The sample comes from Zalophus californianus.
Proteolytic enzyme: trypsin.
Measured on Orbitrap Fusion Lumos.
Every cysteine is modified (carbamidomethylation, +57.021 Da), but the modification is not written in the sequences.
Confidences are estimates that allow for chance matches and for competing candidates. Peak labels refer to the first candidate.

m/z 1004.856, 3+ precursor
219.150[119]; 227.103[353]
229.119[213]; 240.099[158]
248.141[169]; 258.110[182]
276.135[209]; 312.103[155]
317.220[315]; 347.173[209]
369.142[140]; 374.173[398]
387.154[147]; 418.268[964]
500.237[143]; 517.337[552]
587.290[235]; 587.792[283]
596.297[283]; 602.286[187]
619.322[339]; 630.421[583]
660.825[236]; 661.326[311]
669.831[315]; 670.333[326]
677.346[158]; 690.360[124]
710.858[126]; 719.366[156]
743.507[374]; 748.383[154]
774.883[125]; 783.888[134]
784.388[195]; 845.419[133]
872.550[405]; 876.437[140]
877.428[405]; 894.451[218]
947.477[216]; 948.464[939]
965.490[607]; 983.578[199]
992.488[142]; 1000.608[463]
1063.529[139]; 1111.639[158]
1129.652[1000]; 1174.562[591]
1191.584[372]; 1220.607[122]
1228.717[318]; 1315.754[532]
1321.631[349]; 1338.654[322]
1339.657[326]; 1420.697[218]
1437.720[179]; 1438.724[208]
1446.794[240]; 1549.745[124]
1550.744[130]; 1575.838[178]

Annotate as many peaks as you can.
1129.652,y10
418.268,y4
948.464,b9-NH3
965.490,b9
1174.562,b11-NH3
630.421,y6
517.337,y5
1315.754,y12
1000.608,y9
872.550,y8
877.428,b8-NH3
374.173,int. PEF
743.507,y7
1191.584,b11
227.103,int. PE
1321.631,b12-NH3
619.322,int. PIHAEA
1339.657,b24-H2O++
670.333,b12++ M+1
1338.654,b12
1228.717,y11
317.220,y3
669.831,b12++
661.326,b12-H2O++ M+1
596.297,b11++
587.792,b11-H2O++ M+1
1446.794,y13
660.825,b12-H2O++
587.290,b11-H2O++
1420.697,b13-NH3
894.451,b8
947.477,b9-H2O
229.119,int. VE
347.173,b3
276.135,b2
1438.724,b13 M+1
983.578,y9-NH3
784.388,b14++ M+1
602.286,int. PEFVE
258.110,int. EQ
1437.720,b13
1575.838,y14
248.141,a2
240.099,int. EQ-H2O
677.346,b6-NH3
1111.639,y10-H2O
719.366,b13++
748.383,b7-NH3
387.154,int. EQE
500.237,int. EQEI
369.142,int. EQE-H2O
876.437,b8-H2O
783.888,b14++
1550.744,b14-NH3 M+1
710.858,b13-NH3++
774.883,b14-H2O++
1549.745,b14-NH3

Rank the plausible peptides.
QFAPIHAEAPEFVEMSVEQEILVTGIK (near certain, 99%)

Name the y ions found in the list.
y3, y4, y5, y6, y7, y8, y9, y10, y11, y12, y13 and y14.

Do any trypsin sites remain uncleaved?
No site was missed.